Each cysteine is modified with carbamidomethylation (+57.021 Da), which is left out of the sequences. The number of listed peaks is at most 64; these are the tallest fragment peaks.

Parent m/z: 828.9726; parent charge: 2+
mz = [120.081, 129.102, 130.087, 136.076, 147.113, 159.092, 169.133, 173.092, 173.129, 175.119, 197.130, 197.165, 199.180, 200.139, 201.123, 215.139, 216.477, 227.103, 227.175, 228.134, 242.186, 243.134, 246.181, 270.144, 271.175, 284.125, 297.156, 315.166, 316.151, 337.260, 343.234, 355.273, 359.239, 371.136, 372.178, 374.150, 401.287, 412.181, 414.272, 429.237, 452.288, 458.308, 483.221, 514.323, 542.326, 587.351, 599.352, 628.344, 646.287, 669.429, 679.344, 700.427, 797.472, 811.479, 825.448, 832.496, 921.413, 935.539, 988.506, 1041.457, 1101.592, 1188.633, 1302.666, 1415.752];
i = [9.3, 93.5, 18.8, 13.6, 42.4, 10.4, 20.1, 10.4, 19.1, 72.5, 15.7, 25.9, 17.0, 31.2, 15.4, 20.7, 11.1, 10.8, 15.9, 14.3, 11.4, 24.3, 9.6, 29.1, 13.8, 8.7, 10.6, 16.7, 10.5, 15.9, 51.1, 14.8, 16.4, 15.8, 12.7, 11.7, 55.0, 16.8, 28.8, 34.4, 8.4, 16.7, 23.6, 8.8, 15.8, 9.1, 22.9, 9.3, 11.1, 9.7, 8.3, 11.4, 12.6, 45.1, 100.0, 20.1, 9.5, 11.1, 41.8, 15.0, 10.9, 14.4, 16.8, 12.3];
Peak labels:
- 129.10: y1-H2O+
- 130.09: y1-NH3+
- 136.08: imm. Y
- 147.11: y1+
- 242.19: b2+
- 246.18: y2+
- 284.13: int PEG
- 297.16: int QAP
- 315.17: int INS
- 337.26: b3-H2O+
- 343.23: y3+
- 355.27: b3+
- 412.18: int PEGQ
- 414.27: y4+
- 452.29: b4-NH3+
- 483.22: int PEGQA
- 542.33: y5+
- 599.35: y6+
- 669.43: b6+
- 825.45: y8+
- 832.50: b7+
- 988.51: y9+
- 1101.59: y10+
- 1188.63: y11+
- 1302.67: y12+
- 1415.75: y13+
Top candidate: KLINSLYPEGQAPVK
Assignment confidence: high
Mods: none | Theoretical neutral mass: 1655.9247 Da | Stretches of unproven order: K1-L2, P8-E9

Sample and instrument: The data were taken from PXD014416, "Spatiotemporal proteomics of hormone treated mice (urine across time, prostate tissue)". The sample comes from Mus musculus. Urine: 3 kDa filter, urea in-solution trypsin digestion, C18 desalting. Prostate: SDS/deoxycholate homogenization, 30 kDa filter-aided trypsin digestion, SCX and C18 cleanup. NanoLC C18, Q Exactive HF, top-15 DDA HCD, label-free. Conditions of this sample: material: prostate; treatment: untreated; time: 8 weeks. Digestion was done with trypsin. Peptides were fragmented with HCD.